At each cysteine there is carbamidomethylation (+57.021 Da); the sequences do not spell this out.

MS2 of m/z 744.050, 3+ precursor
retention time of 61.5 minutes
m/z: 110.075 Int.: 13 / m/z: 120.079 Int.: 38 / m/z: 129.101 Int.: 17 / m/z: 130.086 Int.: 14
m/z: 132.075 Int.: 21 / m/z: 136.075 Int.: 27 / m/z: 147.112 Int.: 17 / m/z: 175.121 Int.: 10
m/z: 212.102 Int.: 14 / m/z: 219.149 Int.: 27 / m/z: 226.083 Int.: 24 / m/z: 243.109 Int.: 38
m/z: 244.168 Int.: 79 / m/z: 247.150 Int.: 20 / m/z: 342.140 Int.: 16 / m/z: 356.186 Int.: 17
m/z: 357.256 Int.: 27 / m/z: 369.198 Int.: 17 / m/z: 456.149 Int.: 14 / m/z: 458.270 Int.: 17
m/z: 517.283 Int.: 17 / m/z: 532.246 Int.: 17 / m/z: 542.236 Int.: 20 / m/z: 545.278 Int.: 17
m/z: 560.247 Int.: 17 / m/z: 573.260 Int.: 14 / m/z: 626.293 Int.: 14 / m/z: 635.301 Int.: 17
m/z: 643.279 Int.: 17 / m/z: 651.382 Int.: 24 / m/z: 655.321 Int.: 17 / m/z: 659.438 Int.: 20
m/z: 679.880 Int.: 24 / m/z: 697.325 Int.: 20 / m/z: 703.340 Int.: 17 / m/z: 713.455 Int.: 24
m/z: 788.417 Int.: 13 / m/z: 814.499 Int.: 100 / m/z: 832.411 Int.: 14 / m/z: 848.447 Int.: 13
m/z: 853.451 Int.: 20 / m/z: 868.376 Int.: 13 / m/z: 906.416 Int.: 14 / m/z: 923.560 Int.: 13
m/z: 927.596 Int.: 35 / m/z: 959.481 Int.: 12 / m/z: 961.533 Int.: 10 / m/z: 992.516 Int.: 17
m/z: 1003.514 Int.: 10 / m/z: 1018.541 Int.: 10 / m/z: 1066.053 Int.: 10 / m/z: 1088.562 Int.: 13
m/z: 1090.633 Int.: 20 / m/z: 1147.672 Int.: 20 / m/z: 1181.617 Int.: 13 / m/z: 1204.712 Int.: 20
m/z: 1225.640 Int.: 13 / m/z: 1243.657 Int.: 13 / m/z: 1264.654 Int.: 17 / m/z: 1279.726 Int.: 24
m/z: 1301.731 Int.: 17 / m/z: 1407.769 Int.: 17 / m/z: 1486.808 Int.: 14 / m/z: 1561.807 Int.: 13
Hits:
1. VFYDPNSQENLTYASLIKK (very likely)
Modifications: none | Formula: C102H156N24O32 | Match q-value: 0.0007 | Observed mass: 2229.128 Da | Order not shown by the fragments: Y3-D4, P5-S7, E9-L11, T12-Y13, A14-K18
Identified fragments: 147.112 y1 | 659.438 y6 | 923.560 y8 | 1279.726 y11 | 1407.769 y12 | 853.451 y15(2+) | 992.516 y17(2+) | 1066.053 y18(2+) | 129.101 y1-H2O | 130.086 y1-NH3 | 219.149 a2 | 120.079 immonium F | 136.075 immonium Y

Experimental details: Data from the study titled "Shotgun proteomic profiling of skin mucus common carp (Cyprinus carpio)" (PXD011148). Sample origin: Cyprinus carpio. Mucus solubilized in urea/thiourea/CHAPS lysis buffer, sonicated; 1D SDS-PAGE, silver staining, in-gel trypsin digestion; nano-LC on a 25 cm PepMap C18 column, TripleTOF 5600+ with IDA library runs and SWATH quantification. Sample conditions: material: skin mucus; treatment: Ichthyophthirius multifiliis exposure by cohabitation; time: 9 days post-exposure; group: exposed 9 days. The proteins had been digested by trypsin. The instrument used was TripleTOF 5600.